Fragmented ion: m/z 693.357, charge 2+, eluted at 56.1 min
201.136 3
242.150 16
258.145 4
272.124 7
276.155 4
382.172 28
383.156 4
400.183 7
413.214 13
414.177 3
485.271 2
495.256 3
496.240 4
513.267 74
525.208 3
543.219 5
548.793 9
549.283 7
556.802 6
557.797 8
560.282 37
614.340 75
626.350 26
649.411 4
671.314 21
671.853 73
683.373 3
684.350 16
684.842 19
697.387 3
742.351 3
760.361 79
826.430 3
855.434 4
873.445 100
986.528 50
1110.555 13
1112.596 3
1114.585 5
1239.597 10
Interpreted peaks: 276.155 y(2), 413.214 y(3), 560.282 y(4), 760.361 y(6), 873.445 y(7), 986.528 y(8), 1114.585 y(9), 557.797 y(9)²⁺, 614.340 y(10)²⁺, 272.124 b(2), 400.183 b(3), 513.267 b(4), 626.350 b(5), 697.387 b(6), 826.430 b(7), 1110.555 b(9), 1239.597 b(10), 258.145 y(2)-H2O, 671.314 y(5)-H2O, 742.351 y(6)-H2O, 855.434 y(7)-H2O, 548.793 y(9)-H2O²⁺, 549.283 y(9)-NH3²⁺, 382.172 b(3)-H2O, 383.156 b(3)-NH3, 495.256 b(4)-H2O, 496.240 b(4)-NH3, 485.271 a(4), 684.350 parent-H2O²⁺, 684.842 parent-NH3²⁺, 242.150 internal LQ, 414.177 internal EFH, 543.219 internal EFHE
Matches:
1. (+43.01)-DLQILAEFHEK [0.65]

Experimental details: The sample was taken from Mus musculus. Experimental condition: genotype: humanized sickle cell disease (Townes); material: urinary exosomes. Digestion protease: trypsin. Note that the data were acquired on LTQ Orbitrap with CID fragmentation.